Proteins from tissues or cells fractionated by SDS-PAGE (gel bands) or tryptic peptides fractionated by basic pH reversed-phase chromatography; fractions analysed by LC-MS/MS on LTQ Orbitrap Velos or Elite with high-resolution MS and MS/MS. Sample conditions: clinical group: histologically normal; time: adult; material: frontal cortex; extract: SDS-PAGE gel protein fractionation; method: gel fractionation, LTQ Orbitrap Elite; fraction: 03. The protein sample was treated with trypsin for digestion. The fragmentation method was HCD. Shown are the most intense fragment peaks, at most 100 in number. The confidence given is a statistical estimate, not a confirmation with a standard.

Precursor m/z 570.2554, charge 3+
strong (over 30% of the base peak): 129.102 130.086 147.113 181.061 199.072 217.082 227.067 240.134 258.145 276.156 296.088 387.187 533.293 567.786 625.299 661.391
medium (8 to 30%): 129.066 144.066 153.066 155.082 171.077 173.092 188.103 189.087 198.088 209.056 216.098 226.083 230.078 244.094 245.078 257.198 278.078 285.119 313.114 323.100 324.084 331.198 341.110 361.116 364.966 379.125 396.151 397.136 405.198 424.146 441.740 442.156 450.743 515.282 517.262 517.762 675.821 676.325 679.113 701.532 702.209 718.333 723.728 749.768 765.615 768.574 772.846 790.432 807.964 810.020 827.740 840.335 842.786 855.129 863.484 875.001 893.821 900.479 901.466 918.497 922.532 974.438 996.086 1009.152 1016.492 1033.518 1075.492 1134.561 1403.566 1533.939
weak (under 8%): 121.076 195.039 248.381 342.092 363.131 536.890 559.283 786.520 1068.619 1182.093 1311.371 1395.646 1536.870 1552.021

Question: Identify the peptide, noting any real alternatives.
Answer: EDNTDTDQEKKEEK, 99%

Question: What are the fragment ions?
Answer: y1-H2O 129.102, y1-NH3 130.086, y1 147.113, NT-CO internal 188.103, NT-H2O internal 198.088, NT internal 216.098, a2 217.082, b2-H2O 227.067, DN internal 230.078, DQ internal 244.094, b2 245.078, KK internal 257.198, y2-H2O 258.145, y2 276.156, y5^2 331.198, b3-H2O 341.110, b3-NH3 342.092, y3-H2O 387.187, y3 405.198, b4-H2O 442.156, y7-H2O^2 450.743, y4-H2O 515.282, y8^2 517.262, y8^2 13C 517.762, y4 533.293, y9^2 567.786, y10^2 625.299, y5 661.391, y11^2 675.821, y11^2 13C 676.325, y6 790.432, y7-H2O 900.479, y7-NH3 901.466, y7 918.497, y8-NH3 1016.492, y8 1033.518, y9 1134.561

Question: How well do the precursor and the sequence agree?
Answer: The deviation from the calculated m/z of 570.2551 is +0.5 ppm.